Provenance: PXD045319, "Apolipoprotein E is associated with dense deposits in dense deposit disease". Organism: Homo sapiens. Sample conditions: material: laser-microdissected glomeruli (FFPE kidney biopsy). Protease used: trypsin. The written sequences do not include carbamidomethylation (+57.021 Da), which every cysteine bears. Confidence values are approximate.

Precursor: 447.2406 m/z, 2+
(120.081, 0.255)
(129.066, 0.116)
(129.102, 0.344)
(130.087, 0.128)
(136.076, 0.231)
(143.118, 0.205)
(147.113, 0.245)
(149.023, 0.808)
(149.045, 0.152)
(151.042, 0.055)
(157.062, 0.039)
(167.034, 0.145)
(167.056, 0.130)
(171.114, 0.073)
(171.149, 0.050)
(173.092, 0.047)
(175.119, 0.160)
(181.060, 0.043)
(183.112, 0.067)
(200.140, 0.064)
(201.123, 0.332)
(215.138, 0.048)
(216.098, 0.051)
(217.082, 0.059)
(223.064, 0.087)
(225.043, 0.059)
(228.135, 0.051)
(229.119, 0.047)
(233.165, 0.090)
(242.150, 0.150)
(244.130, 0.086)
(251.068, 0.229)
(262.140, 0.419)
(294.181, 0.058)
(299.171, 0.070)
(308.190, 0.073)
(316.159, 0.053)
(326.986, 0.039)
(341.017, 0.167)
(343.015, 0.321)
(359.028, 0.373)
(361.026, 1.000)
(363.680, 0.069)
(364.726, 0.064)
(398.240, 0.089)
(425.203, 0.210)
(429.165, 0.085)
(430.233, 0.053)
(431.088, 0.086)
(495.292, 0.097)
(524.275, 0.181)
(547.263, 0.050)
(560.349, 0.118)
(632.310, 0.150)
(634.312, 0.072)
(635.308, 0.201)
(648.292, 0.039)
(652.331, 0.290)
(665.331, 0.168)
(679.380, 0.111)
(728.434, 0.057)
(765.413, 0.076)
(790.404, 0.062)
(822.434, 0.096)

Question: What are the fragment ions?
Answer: 147.113 y1, 262.140 y2, 425.203 y3, 524.275 y4, 652.331 y5, 765.413 y6, 822.434 y7, 129.066 b2, 242.150 b3, 129.102 y1-H2O, 130.087 y1-NH3, 244.130 y2-H2O, 635.308 y5-NH3, 299.171 internal-GLQ, 398.240 internal-GLQV, 136.076 imm. Y

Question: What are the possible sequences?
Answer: AGLQVYN(+0.98)K
Probability correct: 0.99

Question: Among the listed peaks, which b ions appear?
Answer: b2 and b3.